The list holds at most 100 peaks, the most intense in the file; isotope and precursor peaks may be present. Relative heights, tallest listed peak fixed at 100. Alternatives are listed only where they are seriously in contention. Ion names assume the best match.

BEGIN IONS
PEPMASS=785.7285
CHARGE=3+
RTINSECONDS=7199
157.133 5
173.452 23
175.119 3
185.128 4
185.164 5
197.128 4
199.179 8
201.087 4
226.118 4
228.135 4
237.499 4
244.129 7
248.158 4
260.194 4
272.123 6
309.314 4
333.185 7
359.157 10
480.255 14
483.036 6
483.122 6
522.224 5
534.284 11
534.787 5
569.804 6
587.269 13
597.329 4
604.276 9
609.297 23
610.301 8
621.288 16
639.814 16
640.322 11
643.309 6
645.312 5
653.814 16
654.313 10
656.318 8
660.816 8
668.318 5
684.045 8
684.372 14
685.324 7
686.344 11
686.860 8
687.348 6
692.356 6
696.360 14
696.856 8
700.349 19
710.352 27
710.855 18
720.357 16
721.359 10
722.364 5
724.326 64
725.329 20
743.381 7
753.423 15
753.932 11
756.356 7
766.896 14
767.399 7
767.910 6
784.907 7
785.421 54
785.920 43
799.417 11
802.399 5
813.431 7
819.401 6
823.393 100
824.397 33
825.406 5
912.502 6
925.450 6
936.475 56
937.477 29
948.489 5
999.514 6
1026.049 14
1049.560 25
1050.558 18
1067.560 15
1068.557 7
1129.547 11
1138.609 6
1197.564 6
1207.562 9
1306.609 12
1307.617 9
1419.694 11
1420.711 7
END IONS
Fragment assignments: y1 175.119, b2-H2O 226.118, b2 244.129, y3 333.185, b3 359.157, y4 480.255, b4 522.224, b10^2+ 604.276, y5 609.297, y5 isotope 610.301, b5 621.288, b11^2+ 653.814, b11^2+ isotope 654.313, a6 692.356, b12^2+ 710.352, b12^2+ isotope 710.855, b6 720.357, b6 isotope 721.359, b6 2nd isotope 722.364, y6 724.326, y6 isotope 725.329, b13^2+ 766.896, b13^2+ isotope 767.399, y7 823.393, y7 isotope 824.397, y7 2nd isotope 825.406, y8 936.475, y8 isotope 937.477, y9 1049.560, y9 isotope 1050.558, b10 1207.562, b11 1306.609, b11 isotope 1307.617, b12 1419.694
Candidate: DKDYVVKDDEVLIVDEFTGR
Match probability: 99%
Modifications: none
Precursor mass error: -0.2 ppm
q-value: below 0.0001
Precursor neutral mass: 2354.164 Da
Residues whose order the peaks leave open: D1-K2, K7-E10, T18-G19

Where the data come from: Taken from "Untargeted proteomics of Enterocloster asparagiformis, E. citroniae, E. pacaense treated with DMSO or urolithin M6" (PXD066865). Enzymatic digestion was performed using trypsin. MS used: Orbitrap Fusion.